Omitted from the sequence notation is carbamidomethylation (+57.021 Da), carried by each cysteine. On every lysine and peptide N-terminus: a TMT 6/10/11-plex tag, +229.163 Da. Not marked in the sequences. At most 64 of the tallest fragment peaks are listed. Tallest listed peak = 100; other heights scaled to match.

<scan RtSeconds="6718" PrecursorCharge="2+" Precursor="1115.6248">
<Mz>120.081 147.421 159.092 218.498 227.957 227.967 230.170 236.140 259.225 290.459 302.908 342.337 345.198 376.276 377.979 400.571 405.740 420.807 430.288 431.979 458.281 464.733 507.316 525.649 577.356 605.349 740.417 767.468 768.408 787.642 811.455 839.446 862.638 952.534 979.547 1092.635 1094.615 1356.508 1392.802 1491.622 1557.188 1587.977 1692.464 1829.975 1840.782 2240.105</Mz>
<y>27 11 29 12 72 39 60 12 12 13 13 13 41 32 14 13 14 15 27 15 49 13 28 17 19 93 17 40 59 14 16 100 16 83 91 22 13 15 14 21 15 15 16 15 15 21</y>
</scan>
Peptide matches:
1. DLFYALWIPDLFMK (confident, 99%)
Mods: only the fixed ones
Calculated mass: 2229.2314 Da
Intensity explained: 63%
Bond coverage: 11 of 13
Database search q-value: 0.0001
From protein: Ribonucleoside-diphosphate reductase large subunit (RnrL, P48591)
Location: 338-351
Organism: Drosophila melanogaster
Neutral mass: 2229.235 Da
Order not shown by the fragments: P9-D10, L11-F12
Annotated peaks: 120.081 -> Imm-F | 159.092 -> Imm-W | 230.170 -> tag ion | 345.198 -> b1+ | 376.276 -> y1+ | 430.288 -> a2+ | 458.281 -> b2+ | 507.316 -> y2+ | 577.356 -> a3+ | 605.349 -> b3+ | 740.417 -> a4+ | 767.468 -> y4+ | 768.408 -> b4+ | 811.455 -> a5+ | 839.446 -> b5+ | 952.534 -> b6+ | 979.547 -> y6+ | 1092.635 -> y7+

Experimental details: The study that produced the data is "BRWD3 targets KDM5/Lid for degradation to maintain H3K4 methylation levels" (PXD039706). Sample: Drosophila melanogaster. Sample conditions: material: embryos; time: 18-24 h after egg laying; extract: anti-HA immunoprecipitation; mixed conditions: BRWD3-HA IP and Oregon-R control IP, 3 replicates each. Proteolytic enzyme: trypsin. How were the spectra acquired? On Orbitrap Fusion, using HCD.